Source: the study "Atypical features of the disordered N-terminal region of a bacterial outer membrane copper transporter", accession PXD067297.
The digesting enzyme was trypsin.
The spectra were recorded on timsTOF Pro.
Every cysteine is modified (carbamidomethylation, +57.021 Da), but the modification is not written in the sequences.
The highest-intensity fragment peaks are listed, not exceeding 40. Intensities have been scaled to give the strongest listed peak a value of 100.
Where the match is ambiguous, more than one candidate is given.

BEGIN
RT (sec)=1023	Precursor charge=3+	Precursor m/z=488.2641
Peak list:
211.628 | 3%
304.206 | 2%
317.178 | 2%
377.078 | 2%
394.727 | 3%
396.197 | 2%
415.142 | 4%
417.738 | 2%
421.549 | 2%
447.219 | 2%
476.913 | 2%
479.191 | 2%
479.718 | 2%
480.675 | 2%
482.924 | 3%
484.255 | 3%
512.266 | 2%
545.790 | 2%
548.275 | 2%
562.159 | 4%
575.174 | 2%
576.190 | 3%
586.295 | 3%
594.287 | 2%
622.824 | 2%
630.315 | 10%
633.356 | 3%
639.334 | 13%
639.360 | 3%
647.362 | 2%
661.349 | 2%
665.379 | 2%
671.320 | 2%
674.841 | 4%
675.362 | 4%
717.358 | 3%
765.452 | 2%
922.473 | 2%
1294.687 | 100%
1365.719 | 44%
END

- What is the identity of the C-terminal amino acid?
  It is arginine (R).

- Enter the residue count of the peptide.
  A total of 13 residues.

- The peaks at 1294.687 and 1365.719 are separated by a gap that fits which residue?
  Observed 71.032, residue mass 71.037, matched to alanine (A).

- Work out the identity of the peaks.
  211.628 is b4²⁺, 317.178 is b6²⁺, 484.255 is y4-H2O, 512.266 is y9-H2O²⁺, 545.790 is b10²⁺, 630.315 is y5, 633.356 is b6, 639.334 is y11-NH3²⁺, 665.379 is int(PRPNLS), 674.841 is y12-NH3²⁺, 717.358 is y6, 1294.687 is y11, 1365.719 is y12

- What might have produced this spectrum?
  1) PAPRPNLSQETPR 0.90

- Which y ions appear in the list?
  y5, y6, y11 and y12.

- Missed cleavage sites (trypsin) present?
  No site was missed.

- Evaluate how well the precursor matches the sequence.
  That is an error of +1.1 ppm, since the calculated m/z is 488.2636.

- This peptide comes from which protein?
  Polar flagellum positioning protein pflI (pflI, A0A0H3CB90), residues 154 to 166.